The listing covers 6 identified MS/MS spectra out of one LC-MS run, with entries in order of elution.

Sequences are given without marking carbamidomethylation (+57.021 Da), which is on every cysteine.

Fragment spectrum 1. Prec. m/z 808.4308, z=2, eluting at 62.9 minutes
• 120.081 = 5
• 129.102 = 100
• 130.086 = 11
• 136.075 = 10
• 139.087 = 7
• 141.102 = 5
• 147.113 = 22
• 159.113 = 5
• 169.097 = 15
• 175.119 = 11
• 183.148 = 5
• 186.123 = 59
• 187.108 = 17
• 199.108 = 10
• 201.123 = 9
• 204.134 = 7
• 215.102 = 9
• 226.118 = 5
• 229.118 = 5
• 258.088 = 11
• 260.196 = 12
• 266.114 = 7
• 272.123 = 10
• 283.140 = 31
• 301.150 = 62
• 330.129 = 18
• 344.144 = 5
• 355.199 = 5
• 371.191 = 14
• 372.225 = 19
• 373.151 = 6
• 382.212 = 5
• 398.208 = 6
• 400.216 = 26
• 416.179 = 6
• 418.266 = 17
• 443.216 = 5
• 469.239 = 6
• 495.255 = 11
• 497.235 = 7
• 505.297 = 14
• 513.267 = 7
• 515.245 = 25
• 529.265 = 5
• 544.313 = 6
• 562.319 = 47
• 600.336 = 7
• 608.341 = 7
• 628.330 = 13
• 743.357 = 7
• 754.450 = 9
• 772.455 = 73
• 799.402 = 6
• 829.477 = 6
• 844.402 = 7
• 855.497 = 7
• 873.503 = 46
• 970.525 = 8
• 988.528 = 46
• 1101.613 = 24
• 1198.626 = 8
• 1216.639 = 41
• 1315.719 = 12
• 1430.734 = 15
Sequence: GKDVDIDTPIGSGTIK (confident)
PTMs: none | Precursor error: +0.4 ppm | Neutral mass: 1614.847 Da
Marked peaks: 147.11 y1; 260.20 y2; 418.27 y4; 505.30 y5; 562.32 y6; 772.46 y8; 873.50 y9; 988.53 y10; 1101.61 y11; 1216.64 y12; 1315.72 y13; 1430.73 y14; 186.12 b2; 301.15 b3; 400.22 b4; 515.25 b5; 628.33 b6; 743.36 b7; 844.40 b8; 129.10 y1-H2O; 130.09 y1-NH3; 544.31 y6-H2O; 754.45 y8-H2O; 855.50 y9-H2O; 970.53 y10-H2O; 1198.63 y12-H2O; 169.10 b2-NH3; 283.14 b3-H2O; 382.21 b4-H2O; 497.24 b5-H2O; 372.23 a4; 600.34 a6; 187.11 int(DV-CO); 199.11 int(TP); 201.12 int(DI-CO); 215.10 int(DV); 229.12 int(DI); 330.13 int(DVD); 344.14 int(DID); 355.20 int(PIGS); 443.22 int(DVDI); 513.27 int(PIGSGT)

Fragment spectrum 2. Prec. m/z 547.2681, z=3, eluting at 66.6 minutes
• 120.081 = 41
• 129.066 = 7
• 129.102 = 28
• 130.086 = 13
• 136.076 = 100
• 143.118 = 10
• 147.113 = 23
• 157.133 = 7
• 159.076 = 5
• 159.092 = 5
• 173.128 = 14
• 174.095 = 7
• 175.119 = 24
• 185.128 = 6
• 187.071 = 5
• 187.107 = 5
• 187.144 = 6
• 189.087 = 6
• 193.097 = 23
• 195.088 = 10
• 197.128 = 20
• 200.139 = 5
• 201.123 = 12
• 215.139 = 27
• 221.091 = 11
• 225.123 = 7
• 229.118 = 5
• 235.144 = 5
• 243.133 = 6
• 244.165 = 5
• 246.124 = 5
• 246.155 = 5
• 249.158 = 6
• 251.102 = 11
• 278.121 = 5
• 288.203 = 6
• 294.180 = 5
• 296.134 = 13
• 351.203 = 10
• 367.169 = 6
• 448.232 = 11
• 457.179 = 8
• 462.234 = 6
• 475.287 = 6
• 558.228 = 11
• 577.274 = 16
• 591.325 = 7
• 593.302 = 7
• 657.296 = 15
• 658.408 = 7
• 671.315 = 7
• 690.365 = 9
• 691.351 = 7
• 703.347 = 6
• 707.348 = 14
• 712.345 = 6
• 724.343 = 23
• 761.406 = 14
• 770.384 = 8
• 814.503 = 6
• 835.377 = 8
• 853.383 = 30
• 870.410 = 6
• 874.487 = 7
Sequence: VTGHFDIYNNQGFK (confident)
PTMs: none | Precursor error: +2.1 ppm | Neutral mass: 1638.782 Da
Marked peaks: 147.11 y1; 294.18 y2; 351.20 y3; 593.30 y5; 707.35 y6; 870.41 y7; 201.12 b2; 657.30 b6; 770.38 b7; 129.10 y1-H2O; 130.09 y1-NH3; 462.23 y4-NH3; 853.38 y7-NH3; 173.13 a2; 296.13 int(TGH); 457.18 int(GHFD); 120.08 immonium F; 136.08 immonium Y

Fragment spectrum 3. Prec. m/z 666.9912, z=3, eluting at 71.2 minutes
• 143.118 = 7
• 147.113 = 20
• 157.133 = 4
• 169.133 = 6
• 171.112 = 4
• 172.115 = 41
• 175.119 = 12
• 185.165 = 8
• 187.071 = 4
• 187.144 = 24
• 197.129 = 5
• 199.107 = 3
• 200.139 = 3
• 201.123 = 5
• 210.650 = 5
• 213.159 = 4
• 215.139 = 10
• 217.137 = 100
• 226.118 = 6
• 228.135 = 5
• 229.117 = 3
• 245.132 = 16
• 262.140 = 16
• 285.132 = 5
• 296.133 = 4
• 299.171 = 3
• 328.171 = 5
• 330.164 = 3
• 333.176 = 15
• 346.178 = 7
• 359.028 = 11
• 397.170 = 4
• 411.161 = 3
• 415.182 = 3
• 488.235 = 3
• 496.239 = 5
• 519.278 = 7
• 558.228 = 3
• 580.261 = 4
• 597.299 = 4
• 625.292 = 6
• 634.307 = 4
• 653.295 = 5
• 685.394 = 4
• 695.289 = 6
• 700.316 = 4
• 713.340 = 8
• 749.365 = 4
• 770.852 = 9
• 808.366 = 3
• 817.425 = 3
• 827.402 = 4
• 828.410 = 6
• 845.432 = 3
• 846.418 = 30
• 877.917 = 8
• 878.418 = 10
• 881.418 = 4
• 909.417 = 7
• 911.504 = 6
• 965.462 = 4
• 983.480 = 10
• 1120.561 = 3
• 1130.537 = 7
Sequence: MITLDTGHFHPTESVADK (confident)
PTMs: none | Precursor error: +0.0 ppm | Neutral mass: 1997.952 Da
Marked peaks: 147.11 y1; 262.14 y2; 333.18 y3; 519.28 y5; 749.37 y7; 846.42 y8; 983.48 y9; 1130.54 y10; 634.31 y11 2+; 713.34 y13 2+; 770.85 y14 2+; 827.40 y15 2+; 877.92 y16 2+; 245.13 b2; 346.18 b3; 828.41 y8-H2O; 965.46 y9-H2O; 625.29 y11-H2O 2+; 328.17 b3-H2O; 217.14 a2; 143.12 int(VA-CO); 171.11 int(VA); 187.07 int(AD); 187.14 int(IT-CO); 197.13 int(IT-H2O); 199.11 int(PT); 201.12 int(LD-CO); 215.14 int(IT); 229.12 int(LD); 285.13 int(HF); 296.13 int(TGH); 330.16 int(TLD); 411.16 int(DTGH); 415.18 int(PTES); 878.42 y16 2+ isotope

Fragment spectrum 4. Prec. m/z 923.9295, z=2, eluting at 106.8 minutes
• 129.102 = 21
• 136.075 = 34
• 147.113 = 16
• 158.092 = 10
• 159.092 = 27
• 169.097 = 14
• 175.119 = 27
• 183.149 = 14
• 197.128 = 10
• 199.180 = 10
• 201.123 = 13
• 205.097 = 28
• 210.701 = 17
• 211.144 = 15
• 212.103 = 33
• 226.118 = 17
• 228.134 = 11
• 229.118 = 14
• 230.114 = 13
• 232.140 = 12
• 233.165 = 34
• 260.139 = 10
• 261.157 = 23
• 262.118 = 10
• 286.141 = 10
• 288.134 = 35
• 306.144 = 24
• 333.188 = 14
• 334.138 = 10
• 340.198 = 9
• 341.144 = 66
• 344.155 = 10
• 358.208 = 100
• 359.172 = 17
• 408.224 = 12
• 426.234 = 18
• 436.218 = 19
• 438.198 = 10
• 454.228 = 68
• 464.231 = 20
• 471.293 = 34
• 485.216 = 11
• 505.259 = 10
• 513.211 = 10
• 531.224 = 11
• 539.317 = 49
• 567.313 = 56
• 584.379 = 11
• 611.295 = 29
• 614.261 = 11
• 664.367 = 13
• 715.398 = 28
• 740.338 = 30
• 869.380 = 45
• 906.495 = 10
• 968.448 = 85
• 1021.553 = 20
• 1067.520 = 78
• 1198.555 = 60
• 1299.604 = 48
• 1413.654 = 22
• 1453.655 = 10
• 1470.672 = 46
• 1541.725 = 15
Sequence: FGTAGNTMVVEEFMTGR (confident)
PTMs: none | Precursor error: +3.0 ppm | Neutral mass: 1845.844 Da
Marked peaks: 175.12 y1; 232.14 y2; 333.19 y3; 464.23 y4; 611.30 y5; 740.34 y6; 869.38 y7; 968.45 y8; 1067.52 y9; 1198.56 y10; 1299.60 y11; 1413.65 y12; 1470.67 y13; 205.10 b2; 306.14 b3; 158.09 y1-NH3; 1453.66 y13-NH3; 288.13 b3-H2O; 359.17 b4-H2O; 531.22 b6-NH3; 201.12 int(VE-CO); 212.10 int(GTA-H2O); 229.12 int(VE); 230.11 int(GTA); 344.16 int(TAGN)

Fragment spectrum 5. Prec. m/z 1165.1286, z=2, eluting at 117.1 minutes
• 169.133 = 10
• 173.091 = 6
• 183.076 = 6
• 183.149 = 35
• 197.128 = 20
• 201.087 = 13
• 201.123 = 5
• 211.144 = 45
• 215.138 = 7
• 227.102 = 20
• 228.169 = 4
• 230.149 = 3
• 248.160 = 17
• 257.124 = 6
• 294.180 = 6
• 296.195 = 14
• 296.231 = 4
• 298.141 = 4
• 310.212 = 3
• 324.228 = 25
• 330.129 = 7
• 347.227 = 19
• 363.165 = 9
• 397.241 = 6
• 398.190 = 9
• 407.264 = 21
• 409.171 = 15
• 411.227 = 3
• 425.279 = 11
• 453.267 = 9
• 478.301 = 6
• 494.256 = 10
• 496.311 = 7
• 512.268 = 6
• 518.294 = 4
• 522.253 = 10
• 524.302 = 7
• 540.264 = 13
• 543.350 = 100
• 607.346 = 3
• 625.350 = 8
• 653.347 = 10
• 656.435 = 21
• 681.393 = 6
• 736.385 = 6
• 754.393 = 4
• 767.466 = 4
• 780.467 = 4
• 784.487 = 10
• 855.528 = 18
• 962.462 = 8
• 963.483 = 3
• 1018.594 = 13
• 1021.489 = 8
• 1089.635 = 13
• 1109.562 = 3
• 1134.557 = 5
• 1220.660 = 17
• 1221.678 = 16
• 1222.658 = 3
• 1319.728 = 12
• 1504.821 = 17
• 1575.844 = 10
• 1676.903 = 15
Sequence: EAEPLLTAGQVMAYAQLPVVTK (confident)
PTMs: none | Precursor error: +1.2 ppm | Neutral mass: 2328.243 Da
Marked peaks: 248.16 y2; 347.23 y3; 543.35 y5; 656.44 y6; 784.49 y7; 855.53 y8; 1018.59 y9; 1089.64 y10; 1220.66 y11; 1319.73 y12; 1504.82 y14; 1575.84 y15; 1676.90 y16; 201.09 b2; 330.13 b3; 540.26 b5; 653.35 b6; 754.39 b7; 1109.56 b11; 230.15 y2-H2O; 767.47 y7-NH3; 183.08 b2-H2O; 409.17 b4-H2O; 522.25 b5-H2O; 736.39 b7-H2O; 173.09 a2; 512.27 a5; 625.35 a6; 169.13 int(PV-CO); 183.15 int(PL-CO); 197.13 int(PV); 201.12 int(VT); 211.14 int(PL); 215.14 int(LT); 227.10 int(EP); 257.12 int(AGQ); 296.20 int(PVV); 298.14 int(AEP); 310.21 int(LPV); 324.23 int(PLL); 363.17 int(YAQ); 397.24 int(PVVT); 453.27 int(EPLL); 496.31 int(PLLTA)

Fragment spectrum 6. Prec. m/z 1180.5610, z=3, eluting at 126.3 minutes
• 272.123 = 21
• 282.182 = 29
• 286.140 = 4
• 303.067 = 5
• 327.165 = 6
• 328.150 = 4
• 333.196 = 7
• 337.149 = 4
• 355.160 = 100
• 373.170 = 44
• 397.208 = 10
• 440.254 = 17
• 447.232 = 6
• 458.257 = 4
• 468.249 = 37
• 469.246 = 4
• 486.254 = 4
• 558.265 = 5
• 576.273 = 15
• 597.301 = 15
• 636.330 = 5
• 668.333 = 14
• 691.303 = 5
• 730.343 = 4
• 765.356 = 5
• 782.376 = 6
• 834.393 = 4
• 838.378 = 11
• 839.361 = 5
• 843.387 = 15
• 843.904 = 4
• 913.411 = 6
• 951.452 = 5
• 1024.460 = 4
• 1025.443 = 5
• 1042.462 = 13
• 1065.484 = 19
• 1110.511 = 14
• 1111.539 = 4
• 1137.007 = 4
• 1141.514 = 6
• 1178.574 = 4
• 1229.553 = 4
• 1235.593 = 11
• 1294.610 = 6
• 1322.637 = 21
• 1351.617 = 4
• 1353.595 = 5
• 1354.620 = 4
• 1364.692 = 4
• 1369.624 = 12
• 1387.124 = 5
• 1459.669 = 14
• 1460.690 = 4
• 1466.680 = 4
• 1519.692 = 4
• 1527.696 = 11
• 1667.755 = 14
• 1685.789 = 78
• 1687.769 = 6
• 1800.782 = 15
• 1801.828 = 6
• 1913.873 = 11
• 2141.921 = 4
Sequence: DVGTIPALWEANMEVLDPEHSGINLFDENWK (confident)
PTMs: none | Precursor error: -2.9 ppm | Neutral mass: 3538.661 Da
Marked peaks: 333.20 y2; 447.23 y3; 576.27 y4; 691.30 y5; 838.38 y6; 951.45 y7; 1065.48 y8; 1178.57 y9; 1235.59 y10; 1322.64 y11; 1459.67 y12; 730.34 y12 2+; 1685.79 y14; 843.39 y14 2+; 1800.78 y15; 1913.87 y16; 1137.01 y19 2+; 1229.55 y21 2+; 1387.12 y23 2+; 272.12 b3; 373.17 b4; 486.25 b5; 1527.70 b14; 558.27 y4-H2O; 337.15 y5-H2O 2+; 1667.76 y14-H2O; 834.39 y14-H2O 2+; 355.16 b4-H2O; 468.25 b5-H2O; 636.33 b7-H2O; 458.26 a5; 282.18 int(IPA); 597.30 int(PALWE); 668.33 int(PALWEA)

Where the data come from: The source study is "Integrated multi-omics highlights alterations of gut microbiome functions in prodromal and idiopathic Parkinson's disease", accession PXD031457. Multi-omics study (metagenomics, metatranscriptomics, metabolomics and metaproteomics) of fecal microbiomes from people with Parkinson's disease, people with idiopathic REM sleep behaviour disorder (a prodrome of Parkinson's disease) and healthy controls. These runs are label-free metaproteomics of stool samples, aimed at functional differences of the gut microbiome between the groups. The peptides result from digestion with trypsin. The instrument used was Q Exactive HF.